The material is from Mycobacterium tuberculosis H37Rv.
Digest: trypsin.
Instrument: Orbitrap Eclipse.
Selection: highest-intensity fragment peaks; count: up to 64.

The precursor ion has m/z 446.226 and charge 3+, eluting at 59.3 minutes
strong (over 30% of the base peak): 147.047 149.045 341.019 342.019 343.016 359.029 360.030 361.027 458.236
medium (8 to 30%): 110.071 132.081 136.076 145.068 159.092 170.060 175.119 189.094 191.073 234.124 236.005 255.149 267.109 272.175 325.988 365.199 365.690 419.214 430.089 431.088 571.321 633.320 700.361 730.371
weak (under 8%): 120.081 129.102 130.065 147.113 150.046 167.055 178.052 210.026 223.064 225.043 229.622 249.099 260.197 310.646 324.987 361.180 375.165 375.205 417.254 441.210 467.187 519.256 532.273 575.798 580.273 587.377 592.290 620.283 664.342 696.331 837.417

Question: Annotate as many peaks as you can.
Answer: 175.119 -> y1 +R, 361.180 -> y3 +AD, 458.236 -> y4 +P, 229.622 -> y4++, 571.321 -> y5 +I, 700.361 -> y6 +E, 837.417 -> y7 +H, 419.214 -> y7++, 519.256 -> y9++ +AE, 575.798 -> y10++ +L, 441.210 -> y4-NH3, 272.175 -> a2, 110.071 -> imm. H, 159.092 -> imm. W

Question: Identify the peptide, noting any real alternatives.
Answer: WLAEHEIPADR
Assignment confidence: 99%

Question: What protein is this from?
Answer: Probable zinc metalloprotease Zmp1 (zmp1, I6X8R2), residues 32 to 42.

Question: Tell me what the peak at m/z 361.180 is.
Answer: The ion y3 gives the peak at m/z 361.180; it corresponds to the last 3 residues (ADR), charge 1+.

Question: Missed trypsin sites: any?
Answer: Missed cleavages: none.

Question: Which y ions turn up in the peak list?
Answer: y1, y3, y4, y5, y6, y7, y9 and y10.